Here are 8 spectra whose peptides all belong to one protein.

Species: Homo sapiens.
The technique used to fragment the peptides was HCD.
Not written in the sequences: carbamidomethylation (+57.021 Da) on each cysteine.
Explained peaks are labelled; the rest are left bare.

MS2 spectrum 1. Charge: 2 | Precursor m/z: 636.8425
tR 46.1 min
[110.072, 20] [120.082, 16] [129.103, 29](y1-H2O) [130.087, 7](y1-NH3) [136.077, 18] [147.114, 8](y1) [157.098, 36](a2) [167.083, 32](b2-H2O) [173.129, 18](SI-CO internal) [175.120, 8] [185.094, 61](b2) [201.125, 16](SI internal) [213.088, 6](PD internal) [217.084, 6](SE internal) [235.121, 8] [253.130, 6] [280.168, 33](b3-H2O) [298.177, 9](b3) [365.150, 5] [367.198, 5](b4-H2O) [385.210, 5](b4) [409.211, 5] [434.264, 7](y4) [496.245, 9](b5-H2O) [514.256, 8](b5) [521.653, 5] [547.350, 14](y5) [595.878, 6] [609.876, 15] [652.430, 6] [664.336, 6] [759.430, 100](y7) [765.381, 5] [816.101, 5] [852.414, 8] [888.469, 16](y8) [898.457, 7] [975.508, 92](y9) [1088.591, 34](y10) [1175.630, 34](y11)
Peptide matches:
* PSISEPDLTSVK 0.99

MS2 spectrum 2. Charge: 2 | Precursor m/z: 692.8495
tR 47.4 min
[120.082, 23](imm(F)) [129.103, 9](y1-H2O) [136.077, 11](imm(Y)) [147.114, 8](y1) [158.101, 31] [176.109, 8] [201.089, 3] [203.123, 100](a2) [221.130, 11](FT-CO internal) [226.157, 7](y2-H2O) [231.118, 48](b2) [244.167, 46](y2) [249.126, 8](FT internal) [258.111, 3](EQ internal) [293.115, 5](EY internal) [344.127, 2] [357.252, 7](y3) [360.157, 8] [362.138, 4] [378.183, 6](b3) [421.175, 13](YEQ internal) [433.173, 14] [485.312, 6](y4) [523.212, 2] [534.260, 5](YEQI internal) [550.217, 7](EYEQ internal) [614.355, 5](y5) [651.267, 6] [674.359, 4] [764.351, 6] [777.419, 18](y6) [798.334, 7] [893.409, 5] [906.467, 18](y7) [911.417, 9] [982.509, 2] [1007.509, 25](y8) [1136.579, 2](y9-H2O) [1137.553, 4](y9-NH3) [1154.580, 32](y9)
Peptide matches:
* MVFTEYEQIPK 0.99

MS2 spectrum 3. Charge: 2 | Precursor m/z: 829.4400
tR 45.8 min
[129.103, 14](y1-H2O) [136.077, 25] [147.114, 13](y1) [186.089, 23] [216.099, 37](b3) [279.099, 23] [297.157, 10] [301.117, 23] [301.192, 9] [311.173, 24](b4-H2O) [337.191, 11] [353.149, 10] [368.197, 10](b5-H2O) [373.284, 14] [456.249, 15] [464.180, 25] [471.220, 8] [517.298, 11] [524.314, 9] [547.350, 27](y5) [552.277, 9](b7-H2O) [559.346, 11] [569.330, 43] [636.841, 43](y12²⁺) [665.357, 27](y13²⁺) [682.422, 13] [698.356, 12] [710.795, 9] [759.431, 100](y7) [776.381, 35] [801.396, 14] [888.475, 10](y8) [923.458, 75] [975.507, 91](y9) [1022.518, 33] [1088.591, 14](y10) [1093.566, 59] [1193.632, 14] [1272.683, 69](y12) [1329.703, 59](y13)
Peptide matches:
* GASLGPSISEPDLTSVK 0.99

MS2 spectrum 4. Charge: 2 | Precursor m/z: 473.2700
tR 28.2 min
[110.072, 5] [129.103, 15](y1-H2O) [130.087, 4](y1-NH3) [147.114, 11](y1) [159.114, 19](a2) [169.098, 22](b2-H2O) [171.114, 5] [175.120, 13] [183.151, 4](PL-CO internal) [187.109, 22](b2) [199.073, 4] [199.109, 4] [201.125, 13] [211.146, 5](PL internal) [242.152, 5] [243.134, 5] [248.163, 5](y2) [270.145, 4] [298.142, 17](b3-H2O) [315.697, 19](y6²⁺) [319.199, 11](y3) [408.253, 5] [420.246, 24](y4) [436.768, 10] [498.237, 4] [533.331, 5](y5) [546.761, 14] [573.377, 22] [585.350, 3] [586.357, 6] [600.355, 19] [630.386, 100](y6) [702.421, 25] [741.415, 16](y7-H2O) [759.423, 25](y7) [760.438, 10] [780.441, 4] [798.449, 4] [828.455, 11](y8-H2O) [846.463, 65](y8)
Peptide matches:
* VSEPLTATK 0.99

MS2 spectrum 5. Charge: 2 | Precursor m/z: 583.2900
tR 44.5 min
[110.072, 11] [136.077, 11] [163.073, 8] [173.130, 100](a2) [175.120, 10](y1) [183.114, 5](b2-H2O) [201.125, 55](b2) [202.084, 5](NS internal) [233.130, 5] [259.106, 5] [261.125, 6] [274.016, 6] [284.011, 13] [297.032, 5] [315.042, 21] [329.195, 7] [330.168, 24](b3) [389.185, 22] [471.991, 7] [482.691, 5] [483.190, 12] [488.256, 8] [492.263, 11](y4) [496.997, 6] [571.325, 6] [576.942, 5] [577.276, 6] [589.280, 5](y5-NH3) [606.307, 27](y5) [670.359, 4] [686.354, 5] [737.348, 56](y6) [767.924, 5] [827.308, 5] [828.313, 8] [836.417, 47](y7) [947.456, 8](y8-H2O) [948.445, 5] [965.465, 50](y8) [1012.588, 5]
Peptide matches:
* SLEVMNSMVR 0.90

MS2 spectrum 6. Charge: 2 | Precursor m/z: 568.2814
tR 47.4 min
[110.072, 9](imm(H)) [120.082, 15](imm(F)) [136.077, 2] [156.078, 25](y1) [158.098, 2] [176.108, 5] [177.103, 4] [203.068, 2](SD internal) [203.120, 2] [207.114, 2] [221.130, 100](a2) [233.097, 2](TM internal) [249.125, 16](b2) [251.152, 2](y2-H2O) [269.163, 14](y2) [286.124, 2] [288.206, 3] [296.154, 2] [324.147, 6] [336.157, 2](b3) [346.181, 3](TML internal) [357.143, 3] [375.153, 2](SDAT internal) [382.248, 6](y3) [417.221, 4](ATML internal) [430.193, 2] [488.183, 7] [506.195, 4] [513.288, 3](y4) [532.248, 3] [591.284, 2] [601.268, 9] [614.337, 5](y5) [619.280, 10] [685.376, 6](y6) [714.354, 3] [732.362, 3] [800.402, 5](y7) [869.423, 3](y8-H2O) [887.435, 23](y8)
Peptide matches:
* TFSDATMLIH 0.99

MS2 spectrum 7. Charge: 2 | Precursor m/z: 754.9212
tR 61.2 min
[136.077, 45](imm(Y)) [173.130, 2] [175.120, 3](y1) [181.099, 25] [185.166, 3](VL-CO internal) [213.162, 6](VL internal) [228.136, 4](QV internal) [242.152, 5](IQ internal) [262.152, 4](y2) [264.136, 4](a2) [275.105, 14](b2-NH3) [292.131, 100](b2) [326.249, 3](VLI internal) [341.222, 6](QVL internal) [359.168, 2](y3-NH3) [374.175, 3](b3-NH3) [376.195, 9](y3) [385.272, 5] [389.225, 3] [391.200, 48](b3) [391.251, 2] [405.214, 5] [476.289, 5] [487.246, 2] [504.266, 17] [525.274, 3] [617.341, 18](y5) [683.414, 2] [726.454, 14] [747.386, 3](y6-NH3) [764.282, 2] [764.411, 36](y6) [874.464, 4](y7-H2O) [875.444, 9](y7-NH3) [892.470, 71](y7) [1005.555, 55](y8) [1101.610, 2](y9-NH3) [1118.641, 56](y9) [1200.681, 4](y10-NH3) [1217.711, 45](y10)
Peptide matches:
* YQVLIQFLQNSR 0.99

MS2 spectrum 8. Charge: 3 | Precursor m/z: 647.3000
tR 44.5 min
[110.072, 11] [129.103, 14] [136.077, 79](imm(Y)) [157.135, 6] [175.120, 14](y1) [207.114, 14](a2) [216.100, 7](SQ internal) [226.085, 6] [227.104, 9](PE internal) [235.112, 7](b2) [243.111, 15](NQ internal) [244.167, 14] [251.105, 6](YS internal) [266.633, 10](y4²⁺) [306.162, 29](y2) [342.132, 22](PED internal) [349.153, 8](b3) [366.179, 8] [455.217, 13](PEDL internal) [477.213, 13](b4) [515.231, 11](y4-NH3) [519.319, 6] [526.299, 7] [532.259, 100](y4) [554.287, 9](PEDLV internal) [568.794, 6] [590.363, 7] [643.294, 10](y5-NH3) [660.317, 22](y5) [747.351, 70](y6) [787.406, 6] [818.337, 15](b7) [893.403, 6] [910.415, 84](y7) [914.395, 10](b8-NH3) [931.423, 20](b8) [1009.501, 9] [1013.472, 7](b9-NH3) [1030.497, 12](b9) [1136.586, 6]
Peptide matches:
* AYNQPEDLVYSQPEMR 0.90

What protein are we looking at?
Tyrosine-protein phosphatase non-receptor type 14 (PTPN14, Q15678).

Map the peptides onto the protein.
AYNQPEDLVYSQPEMR (476-491), VSEPLTATK (624-632), SLEVMNSMVR (642-651), TFSDATMLIH (697-706), GASLGPSISEPDLTSVK (801-817), PSISEPDLTSVK (806-817), MVFTEYEQIPK (908-918), YQVLIQFLQNSR (1174-1185).

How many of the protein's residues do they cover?
The sequence coverage is 85 of 1187 residues, equal to 7%.